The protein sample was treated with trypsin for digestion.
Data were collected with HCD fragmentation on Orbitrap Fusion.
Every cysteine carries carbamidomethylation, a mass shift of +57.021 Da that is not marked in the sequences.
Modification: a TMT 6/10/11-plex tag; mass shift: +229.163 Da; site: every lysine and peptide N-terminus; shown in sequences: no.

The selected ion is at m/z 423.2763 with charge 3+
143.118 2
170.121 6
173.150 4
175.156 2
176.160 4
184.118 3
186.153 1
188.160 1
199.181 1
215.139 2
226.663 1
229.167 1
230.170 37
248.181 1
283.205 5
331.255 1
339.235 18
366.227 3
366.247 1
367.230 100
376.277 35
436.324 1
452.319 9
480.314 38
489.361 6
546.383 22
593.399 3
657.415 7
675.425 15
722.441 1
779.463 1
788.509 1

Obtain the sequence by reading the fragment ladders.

The precursor ion at m/z 423.2763 carries charge 3+, so its neutral mass is 1266.807 Da.

y series, read from the C-terminus, starting from water plus a proton (19.018):
y1 376.277: +357.259 = K(+229.16)
y2 489.361: +113.084 = L/I
y3 546.383: +57.022 = G
y4 675.425: +129.042 = E
y5 788.509: +113.084 = L/I
Between the last y ion and the whole peptide (MH+): 479.31 = a mass that would fit H + L/I, after taking off the terminal +229.16

Reading from the N-terminal end, the b series starts at a proton (1.007):
b1 367.230: +366.223 = H with the terminal +229.16
b2 480.314: +113.084 = L/I
b3 593.399: +113.085 = L/I
b4 722.441: +129.042 = E
b5 779.463: +57.022 = G
How far from the last b ion to MH+ minus water? 470.34 = a mass that would fit K(+229.16) + L/I

The peptide assignment is HIIEGLK, for which the calculated mass is 1266.807 Da. The ladders do not distinguish L from I.

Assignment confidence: firm
Fragment matches: 184.12 (b1++), 230.17 (tag ion), 339.24 (a1), 367.23 (b1), 376.28 (y1), 452.32 (a2), 480.31 (b2), 489.36 (y2), 546.38 (y3), 593.40 (b3), 657.42 (y4-H2O), 675.43 (y4), 722.44 (b4), 779.46 (b5), 788.51 (y5)